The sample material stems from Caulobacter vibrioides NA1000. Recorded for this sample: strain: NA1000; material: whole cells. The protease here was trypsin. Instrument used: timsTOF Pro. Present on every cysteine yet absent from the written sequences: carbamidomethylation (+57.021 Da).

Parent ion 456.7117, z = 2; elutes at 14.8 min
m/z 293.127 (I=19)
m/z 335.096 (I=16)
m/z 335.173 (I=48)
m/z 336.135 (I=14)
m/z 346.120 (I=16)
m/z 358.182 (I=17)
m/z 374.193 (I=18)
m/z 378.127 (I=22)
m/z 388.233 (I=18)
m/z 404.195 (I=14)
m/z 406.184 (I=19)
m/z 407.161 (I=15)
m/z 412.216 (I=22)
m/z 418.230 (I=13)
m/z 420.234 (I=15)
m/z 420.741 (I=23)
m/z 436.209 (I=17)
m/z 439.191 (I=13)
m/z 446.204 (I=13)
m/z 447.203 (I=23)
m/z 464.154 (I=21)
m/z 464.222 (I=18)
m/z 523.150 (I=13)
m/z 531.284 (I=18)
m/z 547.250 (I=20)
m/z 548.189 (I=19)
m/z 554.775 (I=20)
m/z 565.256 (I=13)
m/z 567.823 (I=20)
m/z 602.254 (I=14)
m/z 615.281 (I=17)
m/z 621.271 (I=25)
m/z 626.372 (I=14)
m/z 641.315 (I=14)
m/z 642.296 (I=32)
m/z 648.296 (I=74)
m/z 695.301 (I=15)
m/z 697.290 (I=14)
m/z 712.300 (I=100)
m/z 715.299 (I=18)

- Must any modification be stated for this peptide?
  Yes, record oxidation on M3.

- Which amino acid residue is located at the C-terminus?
  That is lysine (K).

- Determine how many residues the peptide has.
  The peptide is 8 residues long.

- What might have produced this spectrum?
  1. TVM[Oxidation]TEMGK, near certain

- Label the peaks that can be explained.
  335.173 → y3
406.184 → y7 2+
446.204 → y4-H2O
464.222 → y4
547.250 → y5-H2O
565.256 → y5
648.296 → y6-CH4SO
712.300 → y6

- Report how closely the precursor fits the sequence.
  Taking 456.7119 as the calculated m/z, the error equals -0.4 ppm.

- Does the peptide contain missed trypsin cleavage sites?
  It has none.

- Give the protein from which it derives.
  Cell division protein FtsZ (ftsZ, B8H080), residues 219 to 226.